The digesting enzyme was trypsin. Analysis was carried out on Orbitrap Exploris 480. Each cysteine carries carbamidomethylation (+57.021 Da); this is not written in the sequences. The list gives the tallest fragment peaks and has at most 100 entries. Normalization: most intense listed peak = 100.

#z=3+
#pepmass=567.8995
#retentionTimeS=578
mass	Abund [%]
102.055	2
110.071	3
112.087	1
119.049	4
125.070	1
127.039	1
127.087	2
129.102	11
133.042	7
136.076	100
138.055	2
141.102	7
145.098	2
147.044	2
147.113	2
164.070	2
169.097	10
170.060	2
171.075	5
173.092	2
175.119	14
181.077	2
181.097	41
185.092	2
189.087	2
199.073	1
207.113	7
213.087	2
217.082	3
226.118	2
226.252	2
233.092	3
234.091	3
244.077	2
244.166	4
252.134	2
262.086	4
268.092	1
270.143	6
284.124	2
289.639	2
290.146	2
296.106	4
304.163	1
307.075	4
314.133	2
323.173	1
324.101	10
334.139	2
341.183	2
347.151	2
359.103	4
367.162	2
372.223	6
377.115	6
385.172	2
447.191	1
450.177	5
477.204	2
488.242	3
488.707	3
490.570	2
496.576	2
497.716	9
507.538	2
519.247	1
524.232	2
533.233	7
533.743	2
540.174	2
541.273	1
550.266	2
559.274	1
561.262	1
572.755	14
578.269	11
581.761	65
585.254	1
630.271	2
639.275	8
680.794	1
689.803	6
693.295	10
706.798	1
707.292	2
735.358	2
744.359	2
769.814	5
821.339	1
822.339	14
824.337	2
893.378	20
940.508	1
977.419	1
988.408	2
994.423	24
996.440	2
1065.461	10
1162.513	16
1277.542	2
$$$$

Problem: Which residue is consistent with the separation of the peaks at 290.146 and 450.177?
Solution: For a gap of 160.031, the match is cysteine (C) with carbamidomethylation, with residue mass 160.031.

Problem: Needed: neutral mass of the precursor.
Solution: From (m/z − 1.00728) × 3 we get 1700.677 Da.

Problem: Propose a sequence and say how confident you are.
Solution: YCTDPATAEDKCDR
Match confidence: confident, 99%

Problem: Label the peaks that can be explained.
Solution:
mz,ion
175.12,y1
290.15,y2
450.18,y3
578.27,y4
289.64,y4^2
693.30,y5
347.15,y5^2
822.34,y6
893.38,y7
447.19,y7^2
994.42,y8
497.72,y8^2
1065.46,y9
533.23,y9^2
1162.51,y10
581.76,y10^2
1277.54,y11
639.28,y11^2
689.80,y12^2
769.81,y13^2
324.10,b2
540.17,b4
217.08,y3-NH3^2
488.71,y8-H2O^2
524.23,y9-H2O^2
572.76,y10-H2O^2
630.27,y11-H2O^2
680.79,y12-H2O^2
296.11,a2
141.10,int. PA-CO
145.10,int. AT-CO
169.10,int. PA
173.09,int. AT
185.09,int. DP-CO
213.09,int. DP
234.09,int. CT-CO
252.13,int. PAT-H2O
262.09,int. CT
270.14,int. PAT
284.12,int. DPA
314.13,int. TDP
341.18,int. PATA
359.10,int. CTD-H2O
377.12,int. CTD
385.17,int. TDPA
585.25,int. PATAED
102.06,immonium E
112.09,immonium R-NH3
133.04,immonium C(cam)
136.08,immonium Y

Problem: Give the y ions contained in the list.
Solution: y1, y2, y3, y4, y5, y6, y7, y8, y9, y10, y11, y12 and y13.

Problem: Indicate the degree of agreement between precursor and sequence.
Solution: Calculated m/z 567.8996 implies an error of -0.2 ppm.

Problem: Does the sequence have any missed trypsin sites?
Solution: 1 skipped, after K11.